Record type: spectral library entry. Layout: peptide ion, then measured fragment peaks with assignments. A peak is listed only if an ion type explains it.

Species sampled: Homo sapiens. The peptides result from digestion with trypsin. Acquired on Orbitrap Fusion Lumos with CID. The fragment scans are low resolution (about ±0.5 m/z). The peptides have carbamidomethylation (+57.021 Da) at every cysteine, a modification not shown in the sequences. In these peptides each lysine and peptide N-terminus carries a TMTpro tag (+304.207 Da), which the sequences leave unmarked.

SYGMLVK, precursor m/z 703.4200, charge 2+
ion at 392.4, 11 <b1> | ion at 451.4, 86 <y1>
ion at 452.4, 11 <y1 isotope> | ion at 550.5, 35 <y2>
ion at 555.4, 19 <b2> | ion at 612.4, 9 <b3>
ion at 663.6, 28 <y3> | ion at 694.4, 85 <p-H2O++>
ion at 743.4, 24 <b4> | ion at 744.3, 11 <b4 isotope>
ion at 851.6, 27 <y5> | ion at 852.7, 14 <y5 isotope>
ion at 856.5, 52 <b5> | ion at 857.5, 9 <b5 isotope>
ion at 955.6, 100 <b6> | ion at 1014.7, 45 <y6>
Probability correct: 98%

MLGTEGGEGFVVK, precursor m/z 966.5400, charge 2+
ion at 436.4, 50 <b1> | ion at 451.4, 100 <y1>
ion at 550.4, 53 <y2> | ion at 649.6, 40 <y3>
ion at 707.5, 21 <b4> | ion at 836.6, 76 <b5>
ion at 853.6, 93 <y5> | ion at 893.4, 37 <b6>
ion at 950.6, 21 <b7> | ion at 957.6, 25 <p-H2O++>
ion at 1039.7, 88 <y7> | ion at 1079.6, 68 <b8>
ion at 1096.7, 67 <y8> | ion at 1097.7, 24 <y8 isotope>
ion at 1225.8, 22 <y9> | ion at 1283.7, 57 <b10>
ion at 1382.8, 69 <b11> | ion at 1383.7, 87 <y11>
ion at 1384.9, 24 <y11 isotope> | ion at 1481.8, 100 <b12>
ion at 1482.8, 33 <b12 isotope> | ion at 1496.9, 50 <y12>
Probability correct: 99%

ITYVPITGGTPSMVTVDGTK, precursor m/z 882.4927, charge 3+
ion at 451.4, 45 <y1> | ion at 452.4, 15 <y1 isotope>
ion at 552.4, 26 <y2> | ion at 591.4, 11 <y3-H2O>
ion at 609.5, 56 <y3> | ion at 610.5, 11 <y3 isotope>
ion at 654.4, 33 <b10++ or a3> | ion at 661.0, 16 <y10-H2O++>
ion at 670.0, 20 <y10++> | ion at 706.5, 43 <y4-H2O>
ion at 724.5, 100 <y4> | ion at 725.6, 36 <y4 isotope>
ion at 781.6, 98 <b4> | ion at 782.5, 50 <b4 isotope>
ion at 803.1, 13 <b13-H2O++> | ion at 823.6, 17 <y5>
ion at 852.6, 11 <b14-H2O++> | ion at 861.6, 22 <b14++>
ion at 906.6, 15 <y6-H2O> | ion at 924.6, 53 <y6>
ion at 925.6, 23 <y6 isotope> | ion at 933.5, 14 <y16++>
ion at 952.6, 64 <b16-H2O++> | ion at 991.7, 33 <b6>
ion at 992.7, 18 <b6 isotope> | ion at 1023.6, 15 <y7>
ion at 1092.8, 21 <b7> | ion at 1098.2, 11 <b19++>
ion at 1307.8, 51 <b10> | ion at 1308.9, 53 <b10 isotope>
ion at 1320.8, 11 <y10-H2O> | ion at 1338.9, 19 <y10>
ion at 1339.9, 15 <y10 isotope>
Probability correct: 99%

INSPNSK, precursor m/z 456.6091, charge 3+
ion at 375.3, 25 <y4++> | ion at 415.9, 8 <b5++>
ion at 418.8, 3 <y5++> | ion at 450.8, 100 <p-H2O+++>
ion at 532.4, 3 <b2> | ion at 538.5, 7 <y2>
ion at 539.4, 2 <y2 isotope> | ion at 601.4, 2 <b3-H2O>
ion at 619.5, 23 <b3> | ion at 620.4, 6 <b3 isotope>
ion at 652.4, 2 <y3>
Probability correct: 99%